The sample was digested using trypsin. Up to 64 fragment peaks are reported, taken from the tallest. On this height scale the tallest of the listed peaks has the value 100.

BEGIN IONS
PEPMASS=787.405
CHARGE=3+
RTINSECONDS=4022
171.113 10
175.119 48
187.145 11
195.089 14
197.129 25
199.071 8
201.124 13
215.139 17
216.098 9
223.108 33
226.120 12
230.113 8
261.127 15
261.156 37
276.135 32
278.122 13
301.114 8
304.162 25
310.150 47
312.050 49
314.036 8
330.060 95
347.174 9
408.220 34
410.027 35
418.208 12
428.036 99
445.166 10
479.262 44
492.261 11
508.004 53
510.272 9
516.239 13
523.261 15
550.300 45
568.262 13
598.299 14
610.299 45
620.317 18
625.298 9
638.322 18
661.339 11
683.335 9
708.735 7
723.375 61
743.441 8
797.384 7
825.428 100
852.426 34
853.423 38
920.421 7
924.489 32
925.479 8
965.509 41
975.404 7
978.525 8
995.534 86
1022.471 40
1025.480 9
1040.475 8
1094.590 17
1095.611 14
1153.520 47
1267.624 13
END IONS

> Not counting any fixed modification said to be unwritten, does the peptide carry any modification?
The answer is no.

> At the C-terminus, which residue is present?
Lysine, symbol K.

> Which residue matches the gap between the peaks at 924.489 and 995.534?
Here the gap is 71.045, a match for alanine (A) with its residue mass of 71.037.

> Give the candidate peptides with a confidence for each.
GHTLTQSQNDALVAVFQAAFNK
Estimated confidence: firm, 99%

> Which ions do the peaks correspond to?
195.089 is b2, 261.156 is y2, 278.122 is b3-H2O, 301.114 is int. NDA, 347.174 is int. FQA, 408.220 is y3, 418.208 is b8-H2O^2+, 445.166 is int. SQND, 479.262 is y4, 492.261 is b5-H2O, 510.272 is b5, 550.300 is y5, 568.262 is b11-H2O^2+, 620.317 is b6-H2O, 625.298 is b12-NH3^2+, 638.322 is b6, 661.339 is y6-NH3, 683.335 is b13^2+, 825.428 is y7, 853.423 is b8, 924.489 is y8, 995.534 is y9, 1094.590 is y10, 1153.520 is b11

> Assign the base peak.
The m/z 825.428 peak is y7, meaning the last 7 residues (FQAAFNK), charge 1+.

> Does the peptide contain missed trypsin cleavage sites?
It has none.